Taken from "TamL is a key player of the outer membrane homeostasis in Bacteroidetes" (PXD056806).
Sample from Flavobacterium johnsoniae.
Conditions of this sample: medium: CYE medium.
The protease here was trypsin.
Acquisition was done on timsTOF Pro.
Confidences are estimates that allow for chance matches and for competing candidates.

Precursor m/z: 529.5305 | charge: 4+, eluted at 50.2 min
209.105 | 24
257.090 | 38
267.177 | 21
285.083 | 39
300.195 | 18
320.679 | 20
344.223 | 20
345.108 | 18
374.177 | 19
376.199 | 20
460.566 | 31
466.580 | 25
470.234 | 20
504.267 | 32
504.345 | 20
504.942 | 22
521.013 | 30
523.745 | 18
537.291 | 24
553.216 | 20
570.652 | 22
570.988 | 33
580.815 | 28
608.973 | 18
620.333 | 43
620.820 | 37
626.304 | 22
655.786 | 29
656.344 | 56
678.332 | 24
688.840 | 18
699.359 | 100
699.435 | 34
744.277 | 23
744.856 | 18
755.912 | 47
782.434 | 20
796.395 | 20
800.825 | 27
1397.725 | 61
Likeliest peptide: NEYVVLSAHYDHIGIEKK
Confidence: fairly confident, 90%
PTMs: none
Chemical formula: C96H147N25O29
Monoisotopic mass: 2114.0797 Da
Precursor mass error: +6.3 ppm
Bond coverage: 5 of 17
Observed mass: 2114.093 Da
Residues whose order the peaks leave open: N1-V4, S7-A8, H9-H12, I13-K18
Fragment annotation:
  300.195 int VLS
  344.223 y_6++
  466.580 y_12+++
  504.267 y_13+++
  537.291 y_14+++
  553.216 int HYDH
  620.333 y_10++
  699.359 y_12++
  755.912 y_13++
  1397.725 y_12